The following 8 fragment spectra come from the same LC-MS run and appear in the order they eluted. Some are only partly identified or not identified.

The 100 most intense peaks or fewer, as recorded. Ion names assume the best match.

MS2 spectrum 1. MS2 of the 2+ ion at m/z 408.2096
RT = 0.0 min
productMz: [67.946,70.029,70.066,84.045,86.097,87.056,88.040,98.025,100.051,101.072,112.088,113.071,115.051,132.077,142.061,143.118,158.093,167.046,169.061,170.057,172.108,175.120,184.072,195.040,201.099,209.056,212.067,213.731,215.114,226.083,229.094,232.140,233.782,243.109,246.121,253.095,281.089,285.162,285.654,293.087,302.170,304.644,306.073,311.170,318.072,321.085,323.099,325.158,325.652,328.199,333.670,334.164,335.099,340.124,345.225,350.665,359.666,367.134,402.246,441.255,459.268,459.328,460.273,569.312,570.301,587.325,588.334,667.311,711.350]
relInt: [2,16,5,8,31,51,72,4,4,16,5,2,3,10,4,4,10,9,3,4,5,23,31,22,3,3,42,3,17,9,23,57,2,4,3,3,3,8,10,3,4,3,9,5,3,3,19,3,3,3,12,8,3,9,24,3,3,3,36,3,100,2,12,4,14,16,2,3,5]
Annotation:
175.120  y1
232.140  y2
345.225  y3
402.246  y4
459.268  y5
587.325  y6
229.094  b2
158.093  y1-NH3
215.114  y2-NH3
328.199  y3-NH3
570.301  y6-NH3
285.654  y6-NH3++
212.067  b2-NH3
340.124  b3-NH3
87.056  a1
201.099  a2
115.051  int. GG
243.109  int. NQ
84.045  imm Q-NH3
86.097  imm L/I
101.072  imm Q
112.088  imm R-NH3
460.273  y5 iso1
Peptide: NNQGGIGR
Certainty: 99%
Alternative assignments: none
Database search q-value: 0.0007; Stretches of unproven order: none

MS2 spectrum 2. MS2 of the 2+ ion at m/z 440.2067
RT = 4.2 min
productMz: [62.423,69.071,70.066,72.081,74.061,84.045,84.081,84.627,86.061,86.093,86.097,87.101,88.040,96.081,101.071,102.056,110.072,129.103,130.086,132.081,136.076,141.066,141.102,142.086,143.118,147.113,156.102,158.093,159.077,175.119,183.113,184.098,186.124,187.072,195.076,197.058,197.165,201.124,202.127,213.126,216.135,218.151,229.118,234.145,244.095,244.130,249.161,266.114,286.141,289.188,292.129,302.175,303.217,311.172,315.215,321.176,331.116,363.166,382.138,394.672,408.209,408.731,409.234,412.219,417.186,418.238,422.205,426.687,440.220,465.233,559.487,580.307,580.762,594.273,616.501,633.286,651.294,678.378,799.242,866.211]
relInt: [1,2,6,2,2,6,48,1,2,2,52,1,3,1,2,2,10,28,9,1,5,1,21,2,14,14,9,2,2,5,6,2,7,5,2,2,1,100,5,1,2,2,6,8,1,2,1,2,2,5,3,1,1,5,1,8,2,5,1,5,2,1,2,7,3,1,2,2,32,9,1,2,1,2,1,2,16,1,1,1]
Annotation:
147.113  y1
234.145  y2
321.176  y3
408.209  y4
465.233  y5
594.273  y6
651.294  y7
229.118  b2
286.141  b3
129.103  y1-H2O
130.086  y1-NH3
216.135  y2-H2O
633.286  y7-H2O
88.040  a1
201.124  a2
159.077  int. GE-CO
187.072  int. GE
244.095  int. GEG
84.045  imm E-H2O
84.081  imm K-NH3
86.097  imm L/I
102.056  imm E
87.101  imm L/I iso1
202.127  a2 iso1
Peptide: DIGEGSSSK
Certainty: 99%
Alternative assignments: none
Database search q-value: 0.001; Stretches of unproven order: D1-I2

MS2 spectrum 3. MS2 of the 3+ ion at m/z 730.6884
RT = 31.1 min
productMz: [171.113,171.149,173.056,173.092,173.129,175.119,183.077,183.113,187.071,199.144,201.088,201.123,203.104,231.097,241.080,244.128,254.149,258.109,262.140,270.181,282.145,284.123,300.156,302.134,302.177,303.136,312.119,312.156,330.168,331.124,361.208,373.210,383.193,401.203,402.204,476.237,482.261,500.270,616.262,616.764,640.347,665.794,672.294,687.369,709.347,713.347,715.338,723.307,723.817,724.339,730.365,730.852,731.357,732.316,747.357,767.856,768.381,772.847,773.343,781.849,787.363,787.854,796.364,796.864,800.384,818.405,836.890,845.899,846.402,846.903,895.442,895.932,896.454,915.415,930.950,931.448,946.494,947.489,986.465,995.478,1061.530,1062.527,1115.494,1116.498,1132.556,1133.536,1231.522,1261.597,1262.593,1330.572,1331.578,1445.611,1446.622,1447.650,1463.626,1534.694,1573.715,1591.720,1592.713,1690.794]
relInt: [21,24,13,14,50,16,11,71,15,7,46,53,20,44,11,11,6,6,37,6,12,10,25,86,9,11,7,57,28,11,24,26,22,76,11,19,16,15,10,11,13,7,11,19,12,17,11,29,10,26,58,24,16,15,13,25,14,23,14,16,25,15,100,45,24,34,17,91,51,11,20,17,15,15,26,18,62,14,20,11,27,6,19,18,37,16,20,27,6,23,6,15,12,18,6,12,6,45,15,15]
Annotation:
262.140  y2
361.208  y3
476.237  y4
747.357  y6
818.405  y7
946.494  y8
1061.530  y9
1132.556  y10
1261.597  y11
1447.650  y13
724.339  y13++
1534.694  y14
767.856  y14++
1591.720  y15
796.364  y15++
1690.794  y16
845.899  y16++
895.442  y17++
930.950  y18++
995.478  y19++
201.123  b2
330.168  b3
401.203  b4
500.270  b5
915.415  b18++
244.128  y2-H2O
800.384  y7-H2O
715.338  y13-H2O++
1573.715  y15-H2O
787.363  y15-H2O++
787.854  y15-NH3++
836.890  y16-H2O++
986.465  y19-H2O++
183.113  b2-H2O
312.156  b3-H2O
383.193  b4-H2O
482.261  b5-H2O
713.347  b15-H2O++
173.129  a2
373.210  a4
171.113  int. AV
171.149  int. VV-CO
173.092  int. EA-CO
183.077  int. EA-H2O
187.071  int. GE
199.144  int. VV
201.088  int. EA
203.104  int. TE-CO
231.097  int. TE
270.181  int. AVV
282.145  int. EAV-H2O
284.123  int. TEA-H2O
300.156  int. EAV
302.134  int. TEA
331.124  int. GSGE
303.136  int. TEA iso1
402.204  b4 iso1
796.864  y15++ iso1
846.402  y16++ iso1
846.903  y16++ iso2
931.448  y18++ iso1
947.489  y8 iso1
1062.527  y9 iso1
1262.593  y11 iso1
1592.713  y15 iso1
Peptide: VTEAVVGSGEEADKARDDVDK
Certainty: 99%
Alternative assignments: none
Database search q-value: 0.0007; Stretches of unproven order: V1-T2, G9-E10, R16-D17, D20-K21

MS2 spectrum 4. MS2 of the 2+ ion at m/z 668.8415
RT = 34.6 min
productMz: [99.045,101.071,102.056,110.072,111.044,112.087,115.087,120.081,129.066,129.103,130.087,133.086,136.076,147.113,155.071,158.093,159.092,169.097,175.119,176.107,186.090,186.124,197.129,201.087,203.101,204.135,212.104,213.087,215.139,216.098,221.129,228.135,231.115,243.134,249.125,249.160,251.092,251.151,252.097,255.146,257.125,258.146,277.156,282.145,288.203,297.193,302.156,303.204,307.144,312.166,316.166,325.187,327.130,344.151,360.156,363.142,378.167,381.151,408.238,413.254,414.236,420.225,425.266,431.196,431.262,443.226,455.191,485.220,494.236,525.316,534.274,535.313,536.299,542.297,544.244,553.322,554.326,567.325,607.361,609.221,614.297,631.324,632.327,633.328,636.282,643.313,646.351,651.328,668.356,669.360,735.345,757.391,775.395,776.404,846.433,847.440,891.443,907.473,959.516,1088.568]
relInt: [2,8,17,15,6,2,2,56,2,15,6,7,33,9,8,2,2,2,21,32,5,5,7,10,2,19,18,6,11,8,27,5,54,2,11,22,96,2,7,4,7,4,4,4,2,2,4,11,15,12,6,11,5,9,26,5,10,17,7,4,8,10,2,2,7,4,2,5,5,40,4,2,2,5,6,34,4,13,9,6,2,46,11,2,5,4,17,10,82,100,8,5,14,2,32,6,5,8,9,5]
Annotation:
147.113  y1
204.135  y2
303.204  y3
431.262  y4
646.351  y6
775.395  y7
846.433  y8
959.516  y9
1088.568  y10
249.125  b2
378.167  b3
129.103  y1-H2O
130.087  y1-NH3
186.124  y2-H2O
413.254  y4-H2O
414.236  y4-NH3
542.297  y5-NH3
757.391  y7-H2O
231.115  b2-H2O
360.156  b3-H2O
221.129  a2
443.226  int. SQQV
101.071  imm Q
102.056  imm E
120.081  imm F
776.404  y7 iso1
847.440  y8 iso1
Peptide: FTEIAESQQVGK
Certainty: 99%
Alternative assignments: none
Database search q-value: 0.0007; Stretches of unproven order: F1-T2, S7-Q8

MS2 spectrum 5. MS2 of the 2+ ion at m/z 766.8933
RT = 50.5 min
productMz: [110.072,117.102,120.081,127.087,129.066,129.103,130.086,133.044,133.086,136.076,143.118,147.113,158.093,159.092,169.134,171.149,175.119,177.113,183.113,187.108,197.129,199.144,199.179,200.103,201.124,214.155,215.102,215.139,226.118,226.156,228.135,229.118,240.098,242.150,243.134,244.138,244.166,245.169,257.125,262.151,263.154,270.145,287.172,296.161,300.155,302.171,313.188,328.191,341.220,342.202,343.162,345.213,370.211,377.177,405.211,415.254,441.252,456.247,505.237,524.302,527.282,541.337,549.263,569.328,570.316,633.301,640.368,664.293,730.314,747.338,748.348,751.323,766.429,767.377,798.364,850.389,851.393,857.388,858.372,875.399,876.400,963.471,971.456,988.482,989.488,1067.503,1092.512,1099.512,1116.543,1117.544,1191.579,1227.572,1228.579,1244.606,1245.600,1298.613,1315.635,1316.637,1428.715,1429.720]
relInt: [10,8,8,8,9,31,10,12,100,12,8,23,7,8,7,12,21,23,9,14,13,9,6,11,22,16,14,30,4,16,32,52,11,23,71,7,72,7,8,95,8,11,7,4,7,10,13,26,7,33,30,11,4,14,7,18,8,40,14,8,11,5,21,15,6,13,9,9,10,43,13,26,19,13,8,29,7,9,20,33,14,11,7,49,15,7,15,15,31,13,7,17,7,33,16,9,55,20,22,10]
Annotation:
147.113  y1
405.211  y4
549.263  y6
664.293  y7
751.323  y8
850.389  y9
963.471  y10
1092.512  y11
1191.579  y12
243.134  b2
342.202  b3
570.316  b5
129.103  y1-H2O
130.086  y1-NH3
215.139  a2
244.138  b2 iso1
851.393  y9 iso1
Peptide: IEVVEIVSDGSSGNK
Certainty: 99%
Alternative assignments: none
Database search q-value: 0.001; Stretches of unproven order: I1-E2, G10-S11, S12-N14

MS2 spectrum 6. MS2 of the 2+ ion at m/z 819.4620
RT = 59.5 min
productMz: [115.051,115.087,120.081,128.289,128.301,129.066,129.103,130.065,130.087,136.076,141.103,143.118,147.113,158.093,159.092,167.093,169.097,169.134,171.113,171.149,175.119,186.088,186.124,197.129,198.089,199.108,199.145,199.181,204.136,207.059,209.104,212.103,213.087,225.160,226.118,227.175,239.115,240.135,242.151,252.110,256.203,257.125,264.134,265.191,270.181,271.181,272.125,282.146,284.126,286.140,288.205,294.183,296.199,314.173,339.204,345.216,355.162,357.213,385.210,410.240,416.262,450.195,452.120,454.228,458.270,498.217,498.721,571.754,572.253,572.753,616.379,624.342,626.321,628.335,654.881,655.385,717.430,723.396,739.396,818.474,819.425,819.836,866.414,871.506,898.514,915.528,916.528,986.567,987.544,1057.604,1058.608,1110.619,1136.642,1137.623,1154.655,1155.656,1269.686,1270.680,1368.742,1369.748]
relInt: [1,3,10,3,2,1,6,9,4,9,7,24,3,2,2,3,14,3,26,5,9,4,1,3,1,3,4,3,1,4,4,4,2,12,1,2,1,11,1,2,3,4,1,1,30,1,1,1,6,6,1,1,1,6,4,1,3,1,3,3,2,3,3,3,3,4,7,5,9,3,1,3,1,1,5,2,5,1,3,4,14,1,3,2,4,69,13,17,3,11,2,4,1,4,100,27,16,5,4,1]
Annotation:
175.119  y1
288.205  y2
416.262  y3
616.379  y5
717.430  y6
915.528  y8
458.270  y8++
986.567  y9
1057.604  y10
1154.655  y11
1269.686  y12
1368.742  y13
171.113  b2
270.181  b3
723.396  b8
158.093  y1-NH3
271.181  y2-NH3
1136.642  y11-H2O
1137.623  y11-NH3
143.118  a2
141.103  int. PA-CO
169.097  int. PA
171.149  int. VV-CO
199.108  int. PT
199.145  int. VV
213.087  int. DP
240.135  int. PAA
242.151  int. IQ
284.126  int. DPA
314.173  int. VVD
355.162  int. DPAA
628.335  int. PTTSIQ
916.528  y8 iso1
1058.608  y10 iso1
1155.656  y11 iso1
1270.680  y12 iso1
1369.748  y13 iso1
Peptide: GLVVDPAAPTTSIQLR
Certainty: 99%
Alternative assignments: none
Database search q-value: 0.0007; Stretches of unproven order: G1-L2, P9-T10, S12-I13

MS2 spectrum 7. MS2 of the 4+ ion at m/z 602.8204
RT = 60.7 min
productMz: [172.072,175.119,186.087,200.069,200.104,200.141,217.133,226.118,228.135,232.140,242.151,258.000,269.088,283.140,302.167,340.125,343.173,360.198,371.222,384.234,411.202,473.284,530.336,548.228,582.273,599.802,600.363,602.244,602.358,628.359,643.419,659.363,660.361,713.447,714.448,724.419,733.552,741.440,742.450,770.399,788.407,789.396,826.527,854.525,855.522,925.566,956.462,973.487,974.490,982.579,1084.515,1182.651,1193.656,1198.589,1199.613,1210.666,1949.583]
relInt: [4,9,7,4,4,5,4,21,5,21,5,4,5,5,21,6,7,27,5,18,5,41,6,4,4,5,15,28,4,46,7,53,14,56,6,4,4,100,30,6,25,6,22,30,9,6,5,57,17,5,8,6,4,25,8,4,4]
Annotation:
175.119  y1
232.140  y2
360.198  y3
473.284  y4
659.363  y5
788.407  y6
973.487  y8
1198.589  y10
599.802  y10++
228.135  b2
384.234  b3
628.359  b5
741.440  b6
371.222  b6++
854.525  b7
925.566  b8
982.579  b9
1210.666  b11
343.173  y3-NH3
770.399  y6-H2O
956.462  y8-NH3
1084.515  y9-NH3
724.419  b6-NH3
1193.656  b11-NH3
200.141  a2
600.363  a5
713.447  a6
826.527  a7
172.072  int. GN
186.087  int. QG
226.118  int. PQ
242.151  int. LQ
283.140  int. PQG
411.202  int. PQGQ
660.361  y5 iso1
714.448  a6 iso1
742.450  b6 iso1
855.522  b7 iso1
974.490  y8 iso1
Peptide: NLRPFLIAGNNPQGQEWLQGR
Certainty: 99%
Alternative assignments: none
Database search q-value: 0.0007; Stretches of unproven order: N1-L2, P4-F5, P12-Q13, G14-Q15

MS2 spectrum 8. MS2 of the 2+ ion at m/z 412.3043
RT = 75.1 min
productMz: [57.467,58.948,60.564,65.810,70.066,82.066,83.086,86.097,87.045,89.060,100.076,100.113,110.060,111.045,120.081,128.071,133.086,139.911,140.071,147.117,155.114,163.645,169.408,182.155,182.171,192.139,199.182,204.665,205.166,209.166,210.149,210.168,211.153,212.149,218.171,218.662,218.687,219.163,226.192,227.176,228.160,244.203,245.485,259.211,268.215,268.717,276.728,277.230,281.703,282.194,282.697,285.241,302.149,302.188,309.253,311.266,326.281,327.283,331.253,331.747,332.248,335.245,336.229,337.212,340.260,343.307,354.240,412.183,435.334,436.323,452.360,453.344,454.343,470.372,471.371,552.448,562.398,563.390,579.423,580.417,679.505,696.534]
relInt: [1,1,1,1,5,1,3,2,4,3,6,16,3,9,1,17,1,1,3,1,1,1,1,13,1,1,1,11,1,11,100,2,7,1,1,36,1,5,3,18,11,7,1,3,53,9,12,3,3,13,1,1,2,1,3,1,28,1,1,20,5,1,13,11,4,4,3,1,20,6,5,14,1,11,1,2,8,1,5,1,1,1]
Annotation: nothing assigned
Peptide: not identified

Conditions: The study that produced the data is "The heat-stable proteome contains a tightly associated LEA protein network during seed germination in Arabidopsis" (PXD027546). Sample origin: Arabidopsis thaliana. The study follows Arabidopsis seed germination over 72 hours, from dry seed through 24, 36, 48, 60 and 72 hours after imbibition. It focuses on the heat-stable proteome, including late embryogenesis abundant proteins, alongside primary metabolites. Three biological replicates per time point were used for proteomics. Heat-stable protein fraction (95 °C, 10 min); filter-aided urea digestion with trypsin/Lys-C; C18 desalting; nanoLC on a PepMap C18 25 cm column with a 120 min gradient; Q Exactive HF, data-dependent top-10 positive-mode acquisition. Sample details: strain: Col-0; genotype: wild type; extract: heat-stable protein fraction. Digestion of the proteins employed trypsin. Measured on Q Exactive HF (HCD).